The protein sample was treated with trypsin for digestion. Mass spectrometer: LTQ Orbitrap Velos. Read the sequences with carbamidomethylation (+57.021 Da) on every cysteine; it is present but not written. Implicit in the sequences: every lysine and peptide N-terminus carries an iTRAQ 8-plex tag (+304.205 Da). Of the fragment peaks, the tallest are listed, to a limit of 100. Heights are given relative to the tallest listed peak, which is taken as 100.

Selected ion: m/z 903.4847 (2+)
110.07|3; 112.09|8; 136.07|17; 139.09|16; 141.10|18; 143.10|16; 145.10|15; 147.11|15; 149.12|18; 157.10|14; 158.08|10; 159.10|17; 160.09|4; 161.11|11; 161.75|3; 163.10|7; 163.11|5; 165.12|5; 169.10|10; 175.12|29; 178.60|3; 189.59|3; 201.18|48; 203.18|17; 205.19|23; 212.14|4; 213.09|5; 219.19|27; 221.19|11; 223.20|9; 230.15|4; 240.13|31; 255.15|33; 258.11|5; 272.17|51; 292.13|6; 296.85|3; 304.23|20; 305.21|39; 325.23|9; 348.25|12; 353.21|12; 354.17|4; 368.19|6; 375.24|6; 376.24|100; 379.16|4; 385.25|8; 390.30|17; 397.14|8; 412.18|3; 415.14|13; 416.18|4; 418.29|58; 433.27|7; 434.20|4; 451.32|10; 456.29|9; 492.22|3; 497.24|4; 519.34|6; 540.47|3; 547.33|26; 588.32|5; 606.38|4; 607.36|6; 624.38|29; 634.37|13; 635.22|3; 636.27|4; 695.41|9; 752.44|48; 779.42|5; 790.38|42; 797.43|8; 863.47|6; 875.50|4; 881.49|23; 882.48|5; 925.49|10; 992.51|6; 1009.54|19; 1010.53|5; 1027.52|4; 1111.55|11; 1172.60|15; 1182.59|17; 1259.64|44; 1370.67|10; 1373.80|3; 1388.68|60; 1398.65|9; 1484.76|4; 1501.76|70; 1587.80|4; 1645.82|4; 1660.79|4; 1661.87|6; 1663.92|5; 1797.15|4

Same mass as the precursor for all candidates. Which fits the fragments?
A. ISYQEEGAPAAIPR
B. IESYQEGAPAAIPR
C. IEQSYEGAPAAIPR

IESYQEGAPAAIPR, choice B. The matched b and y ions number 14 for A, 19 for B and 15 for C.

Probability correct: 99%
Assigned peaks: 175.12 [y1]; 272.17 [y2]; 385.25 [y3]; 456.29 [y4]; 624.38 [y6]; 695.41 [y7]; 752.44 [y8]; 881.49 [y9]; 1009.54 [y10]; 1172.60 [y11]; 1259.64 [y12]; 1388.68 [y13]; 418.29 [b1]; 547.33 [b2]; 634.37 [b3]; 797.43 [b4]; 925.49 [b5]; 1111.55 [b7]; 1182.59 [b8]; 255.15 [y2-NH3]; 607.36 [y6-NH3]; 863.47 [y9-H2O]; 992.51 [y10-NH3]; 1370.67 [y13-H2O]; 779.42 [b4-H2O]; 390.30 [a1]; 519.34 [a2]; 606.38 [a3]; 141.10 [internal AP-CO]; 169.10 [internal AP]; 240.13 [internal APA]; 258.11 [internal QE]; 292.13 [internal YQ]; 353.21 [internal PAAI]; 379.16 [internal SYQ]; 112.09 [immonium R-NH3]; 136.07 [immonium Y]; 305.21 [intact tag]